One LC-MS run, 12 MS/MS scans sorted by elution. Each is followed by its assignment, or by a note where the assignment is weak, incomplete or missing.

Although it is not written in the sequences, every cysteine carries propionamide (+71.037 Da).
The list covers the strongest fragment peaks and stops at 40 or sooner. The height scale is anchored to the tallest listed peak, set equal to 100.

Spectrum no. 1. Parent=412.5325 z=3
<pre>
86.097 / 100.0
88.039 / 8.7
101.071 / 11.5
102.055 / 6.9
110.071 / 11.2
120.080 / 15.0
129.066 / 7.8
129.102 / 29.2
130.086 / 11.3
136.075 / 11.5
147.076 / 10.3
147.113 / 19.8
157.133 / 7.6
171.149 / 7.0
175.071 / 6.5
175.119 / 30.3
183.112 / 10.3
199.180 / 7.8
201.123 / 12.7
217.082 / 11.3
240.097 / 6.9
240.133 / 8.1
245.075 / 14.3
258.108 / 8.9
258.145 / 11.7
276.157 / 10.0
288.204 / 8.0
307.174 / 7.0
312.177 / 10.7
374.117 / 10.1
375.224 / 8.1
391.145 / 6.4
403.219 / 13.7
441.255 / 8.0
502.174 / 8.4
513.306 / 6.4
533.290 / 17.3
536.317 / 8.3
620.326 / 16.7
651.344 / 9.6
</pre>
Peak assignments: immonium L/I (86.097), a1 (88.039), immonium Q (101.071), immonium E (102.055), y1-18 (129.102), y1-17 (130.086), int SS-28 (147.076), y1 (147.113), int SS (175.071), int IS-18 (183.112), int IS (201.123), a2 (217.082), int EQ-18 (240.097), b2 (245.075), int EQ (258.108), y2-18 (258.145), y2 (276.157), b3 (374.117), y3 (375.224), b4 (502.174), y5 (533.290), y6 (620.326)
Peptide matches: {"DEEQISSAVEK with an M+1 precursor": 0.99}
Molecular formula: C50H83N13O23; Protein: Hydroxysteroid dehydrogenase-like protein 2 (HSDL2, A4FUZ6); Taxon: Bos taurus; Order taken from the database: D1-E2, S7-A8

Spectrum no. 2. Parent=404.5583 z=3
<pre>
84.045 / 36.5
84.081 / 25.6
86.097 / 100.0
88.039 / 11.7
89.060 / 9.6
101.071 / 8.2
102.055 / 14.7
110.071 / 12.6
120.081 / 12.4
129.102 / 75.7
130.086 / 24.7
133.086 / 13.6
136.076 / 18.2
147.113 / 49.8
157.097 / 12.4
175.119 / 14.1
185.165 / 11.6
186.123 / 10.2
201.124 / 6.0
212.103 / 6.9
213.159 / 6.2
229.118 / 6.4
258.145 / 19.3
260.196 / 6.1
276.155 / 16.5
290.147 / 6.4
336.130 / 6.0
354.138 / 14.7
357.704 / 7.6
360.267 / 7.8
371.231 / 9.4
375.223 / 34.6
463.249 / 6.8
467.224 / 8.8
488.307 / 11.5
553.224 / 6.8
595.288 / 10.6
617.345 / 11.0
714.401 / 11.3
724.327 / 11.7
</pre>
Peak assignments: immonium K-17 (84.081), immonium L/I (86.097), immonium D (88.039), y1-18 (129.102), y1-17 (130.086), y1 (147.113), y2 (260.196), y6^2+ (357.704), y8^2+ (463.249), int PNPDQ(+0.98) (553.224), y5 (617.345), y6 (714.401)
Peptide matches: {"TGKPNPDQ(+0.98)LLK": 0.95}
Molecular formula: C53H90N14O18; Protein: 3-hydroxyanthranilate 3,4-dioxygenase (HAAO, Q0VCA8); Taxon: Bos taurus; Order taken from the database: T1-K3, P4-N5, D7-L9

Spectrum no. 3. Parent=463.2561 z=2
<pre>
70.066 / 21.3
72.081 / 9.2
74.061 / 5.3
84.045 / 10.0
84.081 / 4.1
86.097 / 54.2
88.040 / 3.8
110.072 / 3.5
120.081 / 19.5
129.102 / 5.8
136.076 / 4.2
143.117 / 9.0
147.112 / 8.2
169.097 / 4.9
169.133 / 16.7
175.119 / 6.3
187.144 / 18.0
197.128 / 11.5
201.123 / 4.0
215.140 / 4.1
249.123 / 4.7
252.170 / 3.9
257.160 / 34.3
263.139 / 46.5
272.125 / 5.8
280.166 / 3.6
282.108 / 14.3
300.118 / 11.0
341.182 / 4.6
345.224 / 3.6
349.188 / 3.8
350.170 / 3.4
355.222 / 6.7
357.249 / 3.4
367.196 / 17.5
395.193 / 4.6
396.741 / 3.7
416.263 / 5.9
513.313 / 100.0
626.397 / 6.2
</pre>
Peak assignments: immonium P (70.066), immonium T (74.061), immonium L/I (86.097), a1 (88.040), int PA (169.097), int T(-18.01)L-28 (169.133), y1 (175.119), int T(-18.01)L (197.128), y5^2+ (257.160), a3 (272.125), b3-18 (282.108), b3 (300.118), y3 (345.224), y7^2+ (355.222), b4-18 (395.193), y8-18^2+ (396.741), y4 (416.263), y5 (513.313), y6 (626.397)
Peptide matches: {"DTT(-18.01)LPALGR": 0.50, "D(-18.01)TTLPALGR": 0.20, "DT(-18.01)TLPALGR": 0.20}

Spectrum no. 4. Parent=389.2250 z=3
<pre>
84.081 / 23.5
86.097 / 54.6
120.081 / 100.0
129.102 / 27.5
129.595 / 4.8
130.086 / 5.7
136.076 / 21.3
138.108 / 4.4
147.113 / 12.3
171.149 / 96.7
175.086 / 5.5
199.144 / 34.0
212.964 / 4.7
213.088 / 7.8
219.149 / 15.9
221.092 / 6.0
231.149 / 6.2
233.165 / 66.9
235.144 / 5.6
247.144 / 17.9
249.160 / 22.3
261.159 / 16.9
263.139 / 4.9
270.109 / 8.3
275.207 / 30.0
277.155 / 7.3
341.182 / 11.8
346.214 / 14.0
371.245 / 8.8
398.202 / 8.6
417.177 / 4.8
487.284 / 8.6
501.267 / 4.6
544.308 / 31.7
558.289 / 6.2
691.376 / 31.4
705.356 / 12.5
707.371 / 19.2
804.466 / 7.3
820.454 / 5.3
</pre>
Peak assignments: -
Peptide matches: unassigned

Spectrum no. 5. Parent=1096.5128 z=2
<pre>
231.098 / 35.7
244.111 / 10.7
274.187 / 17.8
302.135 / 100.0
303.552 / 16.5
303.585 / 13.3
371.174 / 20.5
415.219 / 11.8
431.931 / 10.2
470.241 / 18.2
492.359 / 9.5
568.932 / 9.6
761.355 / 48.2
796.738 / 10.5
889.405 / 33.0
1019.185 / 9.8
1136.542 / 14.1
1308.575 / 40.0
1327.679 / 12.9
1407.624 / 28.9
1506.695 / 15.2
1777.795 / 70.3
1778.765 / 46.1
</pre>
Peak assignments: b2 (231.098), y2 (274.187), b3 (302.135), int PCV (371.174), b4 (415.219), int PCVV (470.241), y6-18 (761.355), y15^2+ (889.405), y9 (1136.542), y11 (1308.575), y12 (1407.624), y13 (1506.695), y15 (1777.795)
Peptide matches: {"TEAIPCVVGDEEVW(+15.99)TSDVR": 0.35}

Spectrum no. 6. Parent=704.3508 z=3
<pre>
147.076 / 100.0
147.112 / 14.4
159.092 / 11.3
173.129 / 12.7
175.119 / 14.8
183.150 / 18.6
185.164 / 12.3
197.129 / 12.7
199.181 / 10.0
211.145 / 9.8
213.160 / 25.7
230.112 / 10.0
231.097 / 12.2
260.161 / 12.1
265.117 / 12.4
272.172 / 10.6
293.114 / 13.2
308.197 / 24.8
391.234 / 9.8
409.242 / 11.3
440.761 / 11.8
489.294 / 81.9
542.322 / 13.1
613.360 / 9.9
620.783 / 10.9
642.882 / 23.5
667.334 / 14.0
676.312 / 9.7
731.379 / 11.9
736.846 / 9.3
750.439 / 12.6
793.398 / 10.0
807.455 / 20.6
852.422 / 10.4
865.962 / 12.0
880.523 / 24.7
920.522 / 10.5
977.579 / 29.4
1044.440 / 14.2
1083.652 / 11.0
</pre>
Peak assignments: y1 (147.076), y2 (260.161), a2 (265.117), b2 (293.114), int PPI (308.197), int TPPI (409.242), b8 (1044.440)
Peptide matches: {"YEEFM(+15.99)VQTPPITELVGLQ with an M+1 precursor": 0.60}

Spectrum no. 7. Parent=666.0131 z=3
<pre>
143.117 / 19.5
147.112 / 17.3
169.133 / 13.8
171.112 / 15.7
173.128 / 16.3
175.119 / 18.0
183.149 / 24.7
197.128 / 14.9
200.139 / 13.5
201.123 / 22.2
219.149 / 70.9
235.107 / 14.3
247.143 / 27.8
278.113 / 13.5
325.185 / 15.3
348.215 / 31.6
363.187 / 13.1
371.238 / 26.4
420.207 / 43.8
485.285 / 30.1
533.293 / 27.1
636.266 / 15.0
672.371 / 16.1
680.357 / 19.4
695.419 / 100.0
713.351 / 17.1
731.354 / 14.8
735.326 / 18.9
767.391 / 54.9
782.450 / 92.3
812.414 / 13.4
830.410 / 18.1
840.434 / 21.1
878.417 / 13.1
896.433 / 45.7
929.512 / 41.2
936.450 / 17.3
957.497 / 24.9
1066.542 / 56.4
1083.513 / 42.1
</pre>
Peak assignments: y1 (147.112), a2 (173.128), b2 (201.123), y3 (363.187), y4 (420.207), y5 (533.293), y6 (680.357), b7-18 (713.351), b7 (731.354), y7 (767.391), b8-18 (812.414), b8 (830.410), y8-18 (878.417), y8 (896.433), y10 (1066.542)
Peptide matches: {"VTNLSDTVVGLESFIGSEK with an M+1 precursor": 0.99}
Molecular formula: C87H143N21O32; Protein: Elongator complex protein 4 (ELP4, Q2TBH6); Taxon: Bos taurus; Order taken from the database: V1-T2, N3-T7, G10-L11, S17-E18

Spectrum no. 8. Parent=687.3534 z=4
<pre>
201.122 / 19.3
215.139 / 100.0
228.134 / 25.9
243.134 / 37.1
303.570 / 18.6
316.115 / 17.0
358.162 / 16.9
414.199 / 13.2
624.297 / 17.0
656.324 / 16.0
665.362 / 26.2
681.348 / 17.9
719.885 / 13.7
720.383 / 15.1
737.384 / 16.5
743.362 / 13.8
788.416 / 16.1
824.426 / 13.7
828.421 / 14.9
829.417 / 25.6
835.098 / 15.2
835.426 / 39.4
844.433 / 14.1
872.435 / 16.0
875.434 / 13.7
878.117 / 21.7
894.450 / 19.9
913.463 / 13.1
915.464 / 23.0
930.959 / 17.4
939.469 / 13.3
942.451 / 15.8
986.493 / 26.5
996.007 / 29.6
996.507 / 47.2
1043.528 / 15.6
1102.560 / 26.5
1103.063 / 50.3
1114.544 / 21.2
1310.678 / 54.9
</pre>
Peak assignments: a2 (215.139), int IN (228.134), b2 (243.134), int EDA (316.115), b3 (358.162), int DAIN (414.199), b6 (656.324), y5 (665.362), y12^2+ (719.885), y12^2+ isotope (720.383), b7-18 (737.384), y13^2+ (788.416), y6 (828.421), y6 isotope (829.417), y21^3+ (835.098), y21^3+ isotope (835.426), y14^2+ (875.434), y22^3+ (878.117), y7 (915.464), y15-17^2+ (930.959), y15^2+ (939.469), y8 (986.493), y16^2+ (996.007), y16^2+ isotope (996.507), y18^2+ (1102.560), y18^2+ isotope (1103.063), y9 (1114.544), y11 (1310.678)
Peptide matches: {"IEDAINVLQCHKPVQASYFETLR with an M+1 precursor": 0.60, "IEDAINVLQ(+0.98)CHKPVQASYFETLR": 0.10, "IEDAIN(+0.98)VLQCHKPVQASYFETLR": 0.05}

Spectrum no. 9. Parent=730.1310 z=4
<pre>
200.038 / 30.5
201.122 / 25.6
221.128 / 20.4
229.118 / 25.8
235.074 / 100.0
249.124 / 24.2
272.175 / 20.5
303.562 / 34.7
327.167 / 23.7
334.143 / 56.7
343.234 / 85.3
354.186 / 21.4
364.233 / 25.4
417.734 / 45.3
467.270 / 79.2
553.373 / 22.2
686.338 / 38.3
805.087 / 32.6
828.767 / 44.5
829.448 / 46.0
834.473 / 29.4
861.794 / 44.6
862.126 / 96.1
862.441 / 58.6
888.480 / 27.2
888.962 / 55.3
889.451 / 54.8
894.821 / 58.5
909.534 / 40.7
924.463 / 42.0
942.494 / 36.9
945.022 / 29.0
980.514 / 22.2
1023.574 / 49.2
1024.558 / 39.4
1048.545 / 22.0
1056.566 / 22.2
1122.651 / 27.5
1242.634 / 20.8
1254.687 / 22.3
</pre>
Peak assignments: y2-17 (201.122), b2 (235.074), b3 (334.143), b13^2+ (686.338), y22^3+ (805.087), y23^3+ (828.767), y24^3+ (861.794), y24^3+ isotope (862.126), y25^3+ (894.821), y19^2+ (1056.566), y23^2+ (1242.634)
Peptide matches: {"SM(+15.99)VVADSVSHITQHLQHQALNSISVAK with an M+1 precursor": 0.55}

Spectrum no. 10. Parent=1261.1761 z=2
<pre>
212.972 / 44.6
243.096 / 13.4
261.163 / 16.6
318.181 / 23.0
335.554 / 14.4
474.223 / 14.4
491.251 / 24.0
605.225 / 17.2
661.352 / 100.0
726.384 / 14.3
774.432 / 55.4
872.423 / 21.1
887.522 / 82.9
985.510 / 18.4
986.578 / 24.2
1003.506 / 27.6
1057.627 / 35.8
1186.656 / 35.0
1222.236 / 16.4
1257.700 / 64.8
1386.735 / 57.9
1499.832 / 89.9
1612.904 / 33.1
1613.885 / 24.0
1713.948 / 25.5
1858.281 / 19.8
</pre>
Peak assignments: b2 (261.163), b3 (318.181), y4-17 (474.223), y4 (491.251), y6 (661.352), y7 (774.432), y8 (887.522), y9 (986.578), b10-18 (1003.506), y10 (1057.627), y11 (1186.656), y12 (1257.700), y13 (1386.735), y14 (1499.832), y15 (1612.904), y16 (1713.948)
Peptide matches: {"FLGATTDTTILEAEAVLLGLQESK with an M+1 precursor": 0.99}
Molecular formula: C112H186N26O39; Protein: Small ribosomal subunit protein bS1m (MRPS28, P82928); Taxon: Bos taurus; Order taken from the database: F1-L2, A4-T8, G19-L20, Q21-K24

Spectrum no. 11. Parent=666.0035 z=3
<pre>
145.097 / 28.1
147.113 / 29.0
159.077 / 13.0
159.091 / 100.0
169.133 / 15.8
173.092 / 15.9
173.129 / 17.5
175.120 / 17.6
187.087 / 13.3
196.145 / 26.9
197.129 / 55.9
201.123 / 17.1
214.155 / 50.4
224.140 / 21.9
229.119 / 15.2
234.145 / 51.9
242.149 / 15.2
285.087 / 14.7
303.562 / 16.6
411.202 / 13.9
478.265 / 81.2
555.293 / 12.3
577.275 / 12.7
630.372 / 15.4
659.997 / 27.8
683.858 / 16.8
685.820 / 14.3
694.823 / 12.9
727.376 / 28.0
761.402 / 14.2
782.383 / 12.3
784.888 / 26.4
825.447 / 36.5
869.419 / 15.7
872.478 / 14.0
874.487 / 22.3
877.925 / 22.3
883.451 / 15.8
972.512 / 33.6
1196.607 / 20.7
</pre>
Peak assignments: y1 (147.113), int SA (159.077), immonium W (159.091), int SL-28 (173.129), int SL (201.123), a2 (214.155), b2-18 (224.140), y2 (234.145), b2 (242.149), b3-17 (411.202), y4 (478.265), y9^2+ (555.293), b10-18^2+ (577.275), parent-18^3+ (659.997), y12^2+ (683.858), b12-17^2+ (694.823), y13^2+ (727.376), b7-18 (782.383), y14^2+ (784.888), y7 (825.447), b8-18 (869.419), y15^2+ (877.925), y8 (972.512), y10 (1196.607)
Peptide matches: {"QLWDSAVSHFFSLPFSK": 0.99}
Molecular formula: C96H134N22O25; Protein: Peroxisomal biosis factor 26 (PEX26, A0A3Q1MSZ7); Taxon: Bos taurus; Termini: one end was not made by the enzyme; Order taken from the database: Q1-L2, A6-V7, F11-L13, P14-F15

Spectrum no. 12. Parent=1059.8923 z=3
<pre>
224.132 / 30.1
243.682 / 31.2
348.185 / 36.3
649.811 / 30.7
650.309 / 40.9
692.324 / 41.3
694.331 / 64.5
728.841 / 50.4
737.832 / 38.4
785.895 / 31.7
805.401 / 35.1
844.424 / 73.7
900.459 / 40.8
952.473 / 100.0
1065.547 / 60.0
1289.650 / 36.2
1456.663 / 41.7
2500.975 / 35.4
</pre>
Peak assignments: y3 (348.185), y6 (692.324), y7 (805.401), b8 (900.459), y8 (952.473), y9 (1065.547), y11-17 (1289.650), b14-18 (1456.663)
Peptide matches: {"IVCVM(+15.99)GPIDDSVASLVIAQLLFLQSESNK with an M+1 precursor": 0.55}

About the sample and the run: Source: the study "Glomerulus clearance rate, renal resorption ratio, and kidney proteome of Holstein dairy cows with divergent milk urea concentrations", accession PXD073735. In terms of species, the sample is from Bos taurus. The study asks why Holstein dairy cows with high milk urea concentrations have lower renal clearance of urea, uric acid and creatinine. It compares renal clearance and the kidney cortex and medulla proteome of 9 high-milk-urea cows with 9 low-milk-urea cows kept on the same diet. Experimental condition: strain: German Holstein; material: kidney cortex and medulla; medium: total mixed ration, 15% crude protein. Digestion was done with trypsin. The instrument used was Q Exactive HF.